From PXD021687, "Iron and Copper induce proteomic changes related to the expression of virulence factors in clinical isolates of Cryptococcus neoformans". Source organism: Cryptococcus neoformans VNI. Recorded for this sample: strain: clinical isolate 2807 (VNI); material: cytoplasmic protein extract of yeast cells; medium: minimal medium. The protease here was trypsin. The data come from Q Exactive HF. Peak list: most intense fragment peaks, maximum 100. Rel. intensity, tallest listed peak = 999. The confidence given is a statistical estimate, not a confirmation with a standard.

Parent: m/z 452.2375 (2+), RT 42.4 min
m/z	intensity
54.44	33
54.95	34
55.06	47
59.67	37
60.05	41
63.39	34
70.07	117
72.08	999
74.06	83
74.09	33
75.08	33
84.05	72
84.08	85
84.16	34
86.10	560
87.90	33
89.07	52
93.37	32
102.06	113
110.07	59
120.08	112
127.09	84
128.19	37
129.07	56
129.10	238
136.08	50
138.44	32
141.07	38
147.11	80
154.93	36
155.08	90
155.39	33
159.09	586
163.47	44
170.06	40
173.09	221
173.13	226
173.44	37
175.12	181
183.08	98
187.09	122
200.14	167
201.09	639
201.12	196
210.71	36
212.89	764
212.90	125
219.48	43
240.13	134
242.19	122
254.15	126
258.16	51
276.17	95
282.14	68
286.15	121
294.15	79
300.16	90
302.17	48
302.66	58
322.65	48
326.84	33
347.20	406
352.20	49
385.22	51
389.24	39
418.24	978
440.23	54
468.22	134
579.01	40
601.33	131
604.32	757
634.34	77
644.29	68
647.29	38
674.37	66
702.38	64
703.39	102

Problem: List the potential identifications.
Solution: EAVWAATR (secure, 99%)

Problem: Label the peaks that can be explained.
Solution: 175.12 is y1; 276.17 is y2; 347.20 is y3; 418.24 is y4; 604.32 is y5; 302.66 is y5^2; 703.39 is y6; 352.20 is y6^2; 201.09 is b2; 300.16 is b3; 294.15 is y5-17^2; 183.08 is b2-18; 282.14 is b3-18; 468.22 is b4-18; 102.06 is a1; 173.09 is a2; 258.16 is VW-28 internal; 286.15 is VW internal; 72.08 is Imm-V; 74.06 is Imm-T; 84.05 is Imm-E-18; 159.09 is Imm-W

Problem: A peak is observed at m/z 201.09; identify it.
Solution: Peak at m/z 201.09, assigned b2: the first 2 residues (EA), charge 1+.

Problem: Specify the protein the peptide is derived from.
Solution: Guanine deaminase (CNAG_06371, J9W0W6), residues 380 to 387.